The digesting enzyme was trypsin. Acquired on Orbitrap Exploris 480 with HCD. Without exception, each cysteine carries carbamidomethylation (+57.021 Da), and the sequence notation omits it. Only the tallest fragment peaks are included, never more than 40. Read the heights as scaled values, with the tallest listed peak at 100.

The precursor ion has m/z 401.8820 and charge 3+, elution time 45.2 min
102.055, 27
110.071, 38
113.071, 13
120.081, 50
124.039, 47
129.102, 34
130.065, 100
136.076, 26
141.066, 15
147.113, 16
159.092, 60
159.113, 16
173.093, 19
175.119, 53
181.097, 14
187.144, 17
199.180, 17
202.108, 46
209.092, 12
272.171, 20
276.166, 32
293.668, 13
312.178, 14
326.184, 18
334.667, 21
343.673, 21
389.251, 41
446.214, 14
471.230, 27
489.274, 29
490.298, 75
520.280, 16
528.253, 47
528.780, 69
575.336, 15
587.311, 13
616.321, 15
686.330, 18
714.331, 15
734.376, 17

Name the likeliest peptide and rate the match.
RQADGWTLTR
Chance of being right: 90%
Alternative assignments: nothing close

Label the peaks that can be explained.
159.092 immonium W
175.119 y1
276.166 y2
389.251 y3
471.230 b4
490.298 y4
528.253 b5
714.331 b6

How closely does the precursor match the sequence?
The m/z should be 401.8791 in theory, so the error is +7.1 ppm.

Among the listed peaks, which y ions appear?
y1, y2, y3 and y4.

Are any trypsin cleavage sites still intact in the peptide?
1 in total, after R1.

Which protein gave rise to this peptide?
TonB-dependent receptor (EAJ06_16850, A0A4Q5HCW7, Bacteroides intestinalis), residues 200 to 209; the same sequence is also encoded elsewhere (other genes: 3).